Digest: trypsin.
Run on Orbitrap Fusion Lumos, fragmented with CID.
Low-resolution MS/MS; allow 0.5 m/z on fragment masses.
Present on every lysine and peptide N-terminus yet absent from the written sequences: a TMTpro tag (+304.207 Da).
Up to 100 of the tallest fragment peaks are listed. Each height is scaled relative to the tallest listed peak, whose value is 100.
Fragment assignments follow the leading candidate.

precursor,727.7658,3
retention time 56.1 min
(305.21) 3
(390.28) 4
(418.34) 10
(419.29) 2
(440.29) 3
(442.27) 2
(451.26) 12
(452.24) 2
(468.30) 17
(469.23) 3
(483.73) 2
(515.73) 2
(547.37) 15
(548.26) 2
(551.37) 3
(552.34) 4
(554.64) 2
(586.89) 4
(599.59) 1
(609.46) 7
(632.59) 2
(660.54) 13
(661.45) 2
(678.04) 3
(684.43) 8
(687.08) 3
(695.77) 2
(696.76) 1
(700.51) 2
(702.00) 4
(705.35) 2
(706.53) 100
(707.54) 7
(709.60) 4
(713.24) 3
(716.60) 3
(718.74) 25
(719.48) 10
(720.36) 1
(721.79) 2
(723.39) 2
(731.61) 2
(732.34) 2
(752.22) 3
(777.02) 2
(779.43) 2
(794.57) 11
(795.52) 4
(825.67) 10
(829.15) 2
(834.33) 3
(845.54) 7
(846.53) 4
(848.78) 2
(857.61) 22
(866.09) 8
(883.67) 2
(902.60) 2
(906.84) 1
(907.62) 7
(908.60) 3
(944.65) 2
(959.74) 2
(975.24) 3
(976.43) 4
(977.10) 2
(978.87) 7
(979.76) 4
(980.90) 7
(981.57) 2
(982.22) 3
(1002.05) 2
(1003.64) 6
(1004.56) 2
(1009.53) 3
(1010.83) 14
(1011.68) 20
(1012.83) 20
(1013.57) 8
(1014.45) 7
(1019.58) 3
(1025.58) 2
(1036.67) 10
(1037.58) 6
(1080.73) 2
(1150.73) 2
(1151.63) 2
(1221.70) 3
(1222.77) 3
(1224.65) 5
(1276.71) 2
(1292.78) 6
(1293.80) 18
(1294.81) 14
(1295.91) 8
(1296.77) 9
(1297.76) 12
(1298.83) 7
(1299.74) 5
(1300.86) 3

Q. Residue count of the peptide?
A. 11 residues in total.

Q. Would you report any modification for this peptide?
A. Modified: yes (oxidation on M9).

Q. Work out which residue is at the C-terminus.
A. Lysine [K].

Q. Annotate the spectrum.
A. y1 = 451.26, y2 = 883.67, y5++ = 586.89, y7++ = 702.00, b1 = 468.30, b6 = 1009.53, b7 = 1080.73, b10++ = 866.09, b2-H2O = 547.37, b3-H2O = 660.54, a1 = 440.29, y1 isotope = 452.24, b1 isotope = 469.23, b2-H2O isotope = 548.26, b3-H2O isotope = 661.45

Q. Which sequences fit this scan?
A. YPLTTEAAM(+15.99)KK - firm

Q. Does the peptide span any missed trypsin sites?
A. The chain stayed uncut after K10, which makes 1.

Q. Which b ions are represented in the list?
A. b1, b6, b7 and b10.

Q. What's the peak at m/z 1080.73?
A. The signal at m/z 1080.73 is annotated b7: the first 7 residues (YPLTTEA), charge 1+.